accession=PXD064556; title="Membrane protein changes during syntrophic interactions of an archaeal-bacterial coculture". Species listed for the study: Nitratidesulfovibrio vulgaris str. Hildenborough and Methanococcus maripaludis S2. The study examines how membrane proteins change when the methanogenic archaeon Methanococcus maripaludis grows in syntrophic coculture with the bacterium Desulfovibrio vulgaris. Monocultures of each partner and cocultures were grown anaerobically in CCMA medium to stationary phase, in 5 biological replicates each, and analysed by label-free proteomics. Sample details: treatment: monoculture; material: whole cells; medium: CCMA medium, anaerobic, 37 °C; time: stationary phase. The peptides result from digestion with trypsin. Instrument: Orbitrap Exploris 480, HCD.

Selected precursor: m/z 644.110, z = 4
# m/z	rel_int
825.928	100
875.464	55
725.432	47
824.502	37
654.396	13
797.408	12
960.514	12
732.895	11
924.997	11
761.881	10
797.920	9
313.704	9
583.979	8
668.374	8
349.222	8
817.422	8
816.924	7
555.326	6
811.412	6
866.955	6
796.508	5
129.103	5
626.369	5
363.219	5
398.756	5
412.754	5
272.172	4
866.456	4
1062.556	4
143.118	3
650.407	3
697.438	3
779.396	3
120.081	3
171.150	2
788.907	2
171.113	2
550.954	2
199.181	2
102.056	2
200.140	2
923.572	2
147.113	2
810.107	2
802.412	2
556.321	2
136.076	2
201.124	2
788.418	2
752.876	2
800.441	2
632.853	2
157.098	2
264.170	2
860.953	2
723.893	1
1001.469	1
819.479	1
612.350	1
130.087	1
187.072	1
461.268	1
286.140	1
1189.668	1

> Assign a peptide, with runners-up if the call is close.
#1 GLRDLVAVVGEEALTERDRSFLK (99%)

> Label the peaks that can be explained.
102.06 imm(E)
120.08 imm(F)
129.10 y1-H2O+
130.09 y1-NH3+
143.12 a2+
147.11 y1+
157.10 int. VG
171.11 b2+
187.07 int. GE
286.14 int. VGE
363.22 b7++
412.75 b8++
461.27 y7++
550.95 y14+++
555.33 b5+
583.98 y15+++
632.85 y10++
650.41 y5+
654.40 b6+
668.37 y11++
697.44 a7+
723.89 y12-H2O++
725.43 b7+
732.90 y12++
788.42 y13-H2O++
788.91 y13-NH3++
796.51 a8+
816.92 y14-H2O++
817.42 y14-NH3++
824.50 b8+
825.93 y14++
866.46 y15-H2O++
866.96 y15-NH3++
875.46 y15++
923.57 b9+
925.00 y16++
960.51 y17++

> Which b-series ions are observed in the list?
b2, b5, b6, b7, b8 and b9.

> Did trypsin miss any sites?
Number missed: 3, directly after R3, R17 and R19.

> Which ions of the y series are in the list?
y1, y5, y7, y10, y11, y12, y14, y15, y16 and y17.

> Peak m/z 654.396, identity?
At m/z 654.396: b6+, corresponding to the first 6 residues (GLRDLV), charge 1+.